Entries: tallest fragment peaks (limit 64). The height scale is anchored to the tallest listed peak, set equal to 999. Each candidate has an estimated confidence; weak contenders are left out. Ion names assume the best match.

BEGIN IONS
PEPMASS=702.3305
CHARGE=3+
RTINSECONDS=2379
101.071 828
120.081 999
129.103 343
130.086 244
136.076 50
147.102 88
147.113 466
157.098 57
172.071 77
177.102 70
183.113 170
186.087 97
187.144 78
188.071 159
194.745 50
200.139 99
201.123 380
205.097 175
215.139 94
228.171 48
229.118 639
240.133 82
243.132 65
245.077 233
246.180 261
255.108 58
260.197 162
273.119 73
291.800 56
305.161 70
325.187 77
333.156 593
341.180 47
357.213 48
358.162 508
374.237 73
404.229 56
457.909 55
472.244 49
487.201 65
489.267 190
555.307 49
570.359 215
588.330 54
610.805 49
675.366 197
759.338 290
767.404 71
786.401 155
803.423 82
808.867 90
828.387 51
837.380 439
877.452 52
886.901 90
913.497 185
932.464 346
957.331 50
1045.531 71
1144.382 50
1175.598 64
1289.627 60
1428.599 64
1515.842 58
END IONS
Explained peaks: 147.113 (y1 +K) | 246.180 (y2 +V) | 374.237 (y3 +Q) | 570.359 (y5 +PV) | 877.452 (y7 +C(cam)F) | 759.338 (y13^2) | 808.867 (y14^2 +V) | 837.380 (y15^2 +G) | 886.901 (y16^2 +V) | 205.097 (b2 +FG) | 333.156 (b3 +Q) | 129.103 (y1-H2O) | 130.086 (y1-NH3) | 228.171 (y2-H2O) | 357.213 (y3-NH3) | 828.387 (y15-H2O^2) | 177.102 (a2) | 305.161 (a3) | 325.187 (internal PVQ) | 101.071 (imm Q) | 120.081 (imm F)
Match: FGQVGVGDTDDHC(cam)FPVQVK
Confidence in the match: very strong
Elemental formula: C92H137N25O30S
Calculated mass: 2103.9684 Da
Precursor mass error: +0.6 ppm
Cleavages seen: 10 of 18
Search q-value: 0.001
Protein match: Os04g0435700 protein (Os04g0435700, Q7XRB6)
Residues: 314-332
Species: Oryza sativa
Measured neutral mass: 2103.970 Da
Another precursor seems to contribute: IDELEQSVNDLK/2 at m/z 701.86, with 229.118 (b2) | 260.197 (y2) | 358.162 (b3) | 489.267 (y4) | 588.330 (y5) | 675.366 (y6) | 803.423 (y7) | 932.464 (y8)

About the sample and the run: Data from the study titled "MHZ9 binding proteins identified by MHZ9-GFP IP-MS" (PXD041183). The biological material was derived from Oryza sativa. The study identifies proteins that bind the rice protein MHZ9 by immunoprecipitation and mass spectrometry. Ethylene-treated etiolated seedlings expressing GFP-MHZ9 were to be compared with wild-type seedlings as negative control. Recorded for this sample: material: etiolated seedlings; treatment: ethylene; dose: 10 μL/L; time: 8 h ethylene, 2-day-old seedlings; extract: GFP-Trap immunoprecipitation. The digest was prepared with trypsin. Source instrument: Q Exactive.